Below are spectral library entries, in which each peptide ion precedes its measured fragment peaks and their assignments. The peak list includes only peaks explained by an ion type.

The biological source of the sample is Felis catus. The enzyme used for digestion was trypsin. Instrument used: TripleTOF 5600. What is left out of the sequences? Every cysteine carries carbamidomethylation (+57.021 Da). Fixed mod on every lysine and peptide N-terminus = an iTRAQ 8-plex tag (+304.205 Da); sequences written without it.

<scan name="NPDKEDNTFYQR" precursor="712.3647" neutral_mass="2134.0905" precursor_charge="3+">
<mz>175.1168 286.1510 419.2502 613.3000 631.3233 714.3549 828.3962 943.4357 1072.4841 1504.7719</mz>
<h>50 37 100 25 37 25 46 50 47 51</h>
<annotation>"y1" "y2-17" "b1" "y4" "b3" "y5" "y6" "y7" "y8" "y9"</annotation>
</scan>
Certainty: 99%

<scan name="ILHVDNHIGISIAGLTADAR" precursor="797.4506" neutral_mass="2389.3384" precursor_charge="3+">
<mz>110.0708 229.1318 246.1539 305.2103 531.3881 567.3209 652.3745 668.4320 703.3807 774.4009 882.5405 974.5359 1116.6140 1144.6321 1240.6912 1257.7185</mz>
<h>76 15 100 39 34 34 27 34 25 34 23 51 19 60 19 21</h>
<annotation>"imm. H" "y2-17" "y2" "whole tag" "b2" "b7^2+" "b9^2+" "b3" "y7" "y8" "b5" "y10" "b7-17" "y12" "y13-17" "y13"</annotation>
</scan>
Certainty: 99%

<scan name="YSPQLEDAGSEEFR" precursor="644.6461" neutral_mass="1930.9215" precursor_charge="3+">
<mz>136.0751 158.0903 175.1178 199.0697 217.0817 226.1181 245.0786 259.0906 305.1604 305.2114 322.1875 440.2760 451.2289 468.2725 527.3163 537.2962 555.3060 580.2782 667.3110 724.3117 724.3353 752.4193 780.4178 795.3583 893.5016 910.4052 1021.4353 1039.4409 1152.5042</mz>
<h>4 8 20 6 6 31 4 6 14 12 38 29 20 65 16 57 100 10 10 24 43 16 55 34 4 36 6 23 12</h>
<annotation>"imm. Y" "y1-17" "y1" "SE-18 internal" "SE internal" "y3^2+" "ED internal" "EE internal" "y2-17" "whole tag" "y2" "a1" "y3" "b1" "a2" "b2-18" "b2" "y4" "y5" "y13-17^2+" "y6" "a4" "b4" "y7" "b5" "y8" "y9-18" "y9" "y10"</annotation>
</scan>
Certainty: 99%

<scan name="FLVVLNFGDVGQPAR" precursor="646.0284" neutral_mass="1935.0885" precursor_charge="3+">
<mz>175.1171 229.1256 326.1822 343.2143 528.2879 565.3591 627.3536 763.4958 799.4069 946.4774</mz>
<h>99 50 41 35 74 100 50 46 50 35</h>
<annotation>"y1" "y2-17" "y3-17" "y3" "y5" "b2" "y6" "b4" "y8" "y9"</annotation>
</scan>
Certainty: 98%